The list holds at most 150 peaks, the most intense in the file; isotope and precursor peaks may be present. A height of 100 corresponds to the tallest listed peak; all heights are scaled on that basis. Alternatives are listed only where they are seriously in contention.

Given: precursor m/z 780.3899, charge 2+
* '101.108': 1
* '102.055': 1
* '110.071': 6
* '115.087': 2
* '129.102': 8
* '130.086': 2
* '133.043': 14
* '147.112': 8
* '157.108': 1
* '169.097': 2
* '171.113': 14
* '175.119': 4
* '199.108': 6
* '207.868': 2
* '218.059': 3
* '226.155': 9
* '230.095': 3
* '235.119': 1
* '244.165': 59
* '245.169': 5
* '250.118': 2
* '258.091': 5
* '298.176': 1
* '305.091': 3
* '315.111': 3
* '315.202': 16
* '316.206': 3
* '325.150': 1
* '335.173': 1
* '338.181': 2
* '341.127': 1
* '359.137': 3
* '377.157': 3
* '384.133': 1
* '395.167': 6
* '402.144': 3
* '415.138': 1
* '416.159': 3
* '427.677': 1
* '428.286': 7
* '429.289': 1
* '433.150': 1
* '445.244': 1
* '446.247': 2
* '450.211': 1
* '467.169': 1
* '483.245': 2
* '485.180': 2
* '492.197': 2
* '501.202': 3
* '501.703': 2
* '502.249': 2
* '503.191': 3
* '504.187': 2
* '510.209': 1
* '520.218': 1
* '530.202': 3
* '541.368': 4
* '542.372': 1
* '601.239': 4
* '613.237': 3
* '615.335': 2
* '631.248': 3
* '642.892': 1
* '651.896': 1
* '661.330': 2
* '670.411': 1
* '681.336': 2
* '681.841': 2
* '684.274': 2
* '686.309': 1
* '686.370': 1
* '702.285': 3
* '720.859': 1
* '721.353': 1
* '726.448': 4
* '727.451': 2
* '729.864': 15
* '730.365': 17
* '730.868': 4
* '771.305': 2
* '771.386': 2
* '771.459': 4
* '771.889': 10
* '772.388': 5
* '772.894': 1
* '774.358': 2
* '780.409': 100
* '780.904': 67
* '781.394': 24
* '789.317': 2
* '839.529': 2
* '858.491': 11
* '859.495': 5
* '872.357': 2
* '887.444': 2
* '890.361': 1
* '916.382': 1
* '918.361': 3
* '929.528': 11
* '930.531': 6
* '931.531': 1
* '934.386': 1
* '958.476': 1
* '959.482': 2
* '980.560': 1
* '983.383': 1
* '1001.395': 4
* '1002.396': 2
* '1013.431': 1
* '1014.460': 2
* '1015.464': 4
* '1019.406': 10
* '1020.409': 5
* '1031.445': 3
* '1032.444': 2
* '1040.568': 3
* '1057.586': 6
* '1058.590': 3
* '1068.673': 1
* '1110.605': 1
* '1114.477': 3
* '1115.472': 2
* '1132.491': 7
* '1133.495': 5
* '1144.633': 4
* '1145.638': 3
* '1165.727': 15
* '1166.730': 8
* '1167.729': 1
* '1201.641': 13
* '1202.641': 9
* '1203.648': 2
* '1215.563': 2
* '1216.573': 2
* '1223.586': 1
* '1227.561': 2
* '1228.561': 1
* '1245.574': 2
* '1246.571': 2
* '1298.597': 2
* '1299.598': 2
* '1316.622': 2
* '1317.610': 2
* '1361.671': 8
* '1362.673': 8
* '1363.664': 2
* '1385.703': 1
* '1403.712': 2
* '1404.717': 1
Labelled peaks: 147.112: y1 +K; 244.165: y2 +P; 315.202: y3 +A; 428.286: y4 +L; 541.368: y5 +I; 670.411: y6 +E; 771.459: y7 +T; 858.491: y8 +S; 929.528: y9 +A; 1057.586: y10 +Q; 1201.641: y12 +GS; 1361.671: y13 +C[Carbamidomethyl]; 681.336: y13^2+; 729.864: y14^2+ +P; 199.108: b2 +TP; 359.137: b3 +C[Carbamidomethyl]; 416.159: b4 +G; 503.191: b5 +S; 631.248: b6 +Q; 702.285: b7 +A; 789.317: b8 +S; 890.361: b9 +T; 1019.406: b10 +E; 1132.491: b11 +I; 1245.574: b12 +L; 1316.622: b13 +A; 129.102: y1-18; 130.086: y1-17; 226.155: y2-18; 298.176: y3-17; 1040.568: y10-17; 720.859: y14-18^2+; 341.127: b3-18; 485.180: b5-18; 613.237: b6-18; 684.274: b7-18; 771.305: b8-18; 872.357: b9-18; 1001.395: b10-18; 1114.477: b11-18; 1227.561: b12-18; 1298.597: b13-18; 171.113: a2; 771.386: parent-18^2+; 169.097: internal-AP; 218.059: internal-C[Carbamidomethyl]G; 230.095: internal-PC[Carbamidomethyl]-28; 258.091: internal-PC[Carbamidomethyl]; 305.091: internal-C[Carbamidomethyl]GS; 315.111: internal-PC[Carbamidomethyl]G; 402.144: internal-PC[Carbamidomethyl]GS; 433.150: internal-C[Carbamidomethyl]GSQ; 530.202: internal-PC[Carbamidomethyl]GSQ; 601.239: internal-PC[Carbamidomethyl]GSQA; 101.108: K immonium; 102.055: E immonium; 133.043: C(cam) immonium; 245.169: y2 iso1; 316.206: y3 iso1; 429.289: y4 iso1; 542.372: y5 iso1; 681.841: y13^2+ iso1; 730.365: y14^2+ iso1; 730.868: y14^2+ iso2; 859.495: y8 iso1; 930.531: y9 iso1; 931.531: y9 iso2; 1002.396: b10-18 iso1; 1020.409: b10 iso1; 1058.590: y10 iso1; 1115.472: b11-18 iso1; 1133.495: b11 iso1; 1202.641: y12 iso1; 1203.648: y12 iso2; 1228.561: b12-18 iso1; 1246.571: b12 iso1; 1299.598: b13-18 iso1; 1362.673: y13 iso1
Peptide: TPC[Carbamidomethyl]GSQASTEILAPK
Chance of being right: 0.99
Modified residues: carbamidomethylation on C3; Formula: C65H110N18O24S; Precursor error: -0.6 ppm; Explained intensity: 53%; Protein: Unconventional myosin-XVIIIb (MYO18B, Q8IUG5); Organism: Homo sapiens; Neutral mass: 1558.765 Da; Order not shown by the fragments: none

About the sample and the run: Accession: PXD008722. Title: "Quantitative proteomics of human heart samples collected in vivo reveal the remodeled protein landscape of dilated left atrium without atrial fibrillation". The biological source of the sample is Homo sapiens. Sample conditions: material: right atrium biopsy; clinical group: mitral valve regurgitation; fraction: 2. Enzymatic digestion was performed using trypsin. The measurements used Q Exactive as the mass spectrometer and HCD for fragmentation.